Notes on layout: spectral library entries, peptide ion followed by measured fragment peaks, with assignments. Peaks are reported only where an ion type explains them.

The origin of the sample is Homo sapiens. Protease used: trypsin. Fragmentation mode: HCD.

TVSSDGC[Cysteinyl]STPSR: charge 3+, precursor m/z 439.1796
201.124 27 b2
270.145 17 b3-H2O
290.098 23 int(SSD)
359.205 100 y3
460.253 23 y4
547.281 80 y5
769.288 20 y6
826.318 38 y7
941.357 58 y8
Certainty: 90%

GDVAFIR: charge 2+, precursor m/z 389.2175
288.204 17 y2
435.271 65 y3
506.310 100 y4
605.378 26 y5
Certainty: 99%

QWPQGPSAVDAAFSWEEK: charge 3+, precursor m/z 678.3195
215.102 17 int(VD)
226.119 31 int(PQ)
258.108 13 int(DAA)
258.144 16 y2-H2O
274.118 15 int(SW)
276.156 25 y2
283.140 15 int(PQG)
286.139 16 int(AVD)
287.150 27 a2
315.146 16 b2
387.187 26 y3-H2O
467.225 15 int(PQGPS)
522.247 19 b4-H2O
540.256 21 b4
579.268 16 b5-H2O
580.254 15 b5-NH3
591.277 39 y4
597.277 19 b5
763.358 34 b7-H2O
825.380 100 y6
834.386 18 b8-H2O
835.371 17 b8-NH3
852.397 54 b8
896.413 65 y7
967.458 40 y8
1082.482 84 y9
Certainty: 99%

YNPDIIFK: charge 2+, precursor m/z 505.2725
250.122 25 a2
261.086 38 b2-NH3
278.116 29 b2
294.182 36 y2
326.171 89 int(PDI)
366.721 18 y6 2+
407.262 33 y3
520.349 19 y4
586.320 20 int(PDIIF)
635.388 28 y5
732.426 100 y6
846.461 16 y7
Certainty: 99%